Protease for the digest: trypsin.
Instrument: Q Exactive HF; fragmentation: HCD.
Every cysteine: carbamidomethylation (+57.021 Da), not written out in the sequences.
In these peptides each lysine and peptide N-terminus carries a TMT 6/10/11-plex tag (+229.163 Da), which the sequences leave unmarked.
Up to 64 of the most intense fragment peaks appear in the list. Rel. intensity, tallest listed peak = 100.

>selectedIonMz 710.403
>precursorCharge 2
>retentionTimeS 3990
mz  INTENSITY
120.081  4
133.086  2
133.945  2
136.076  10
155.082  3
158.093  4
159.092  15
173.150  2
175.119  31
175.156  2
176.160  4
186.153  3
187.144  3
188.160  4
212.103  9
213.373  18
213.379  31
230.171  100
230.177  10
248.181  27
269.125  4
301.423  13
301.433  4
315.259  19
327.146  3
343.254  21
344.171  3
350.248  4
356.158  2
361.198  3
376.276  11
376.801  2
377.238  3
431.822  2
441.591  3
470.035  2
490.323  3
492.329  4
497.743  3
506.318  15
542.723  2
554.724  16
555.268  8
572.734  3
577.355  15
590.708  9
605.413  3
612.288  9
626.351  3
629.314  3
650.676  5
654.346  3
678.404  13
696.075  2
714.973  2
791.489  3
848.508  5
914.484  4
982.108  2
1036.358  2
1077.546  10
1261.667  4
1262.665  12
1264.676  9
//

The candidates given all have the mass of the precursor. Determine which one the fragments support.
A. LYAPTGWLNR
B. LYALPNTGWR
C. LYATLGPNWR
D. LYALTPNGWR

The answer is C. Matched b and y ions stand at 6 for A, 7 for B, 11 for C and 9 for D.

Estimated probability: 0.99
Explained peaks: 136.076 -> Imm-Y, 158.093 -> y1-NH3, 159.092 -> Imm-W, 175.119 -> y1, 230.171 -> whole tag, 269.125 -> int GPN, 315.259 -> a1, 343.254 -> b1, 344.171 -> y2-NH3, 361.198 -> y2, 506.318 -> b2, 555.268 -> y4-NH3, 577.355 -> b3, 612.288 -> y5-NH3, 629.314 -> y5, 678.404 -> b4, 791.489 -> b5, 848.508 -> b6, 914.484 -> y8, 1077.546 -> y9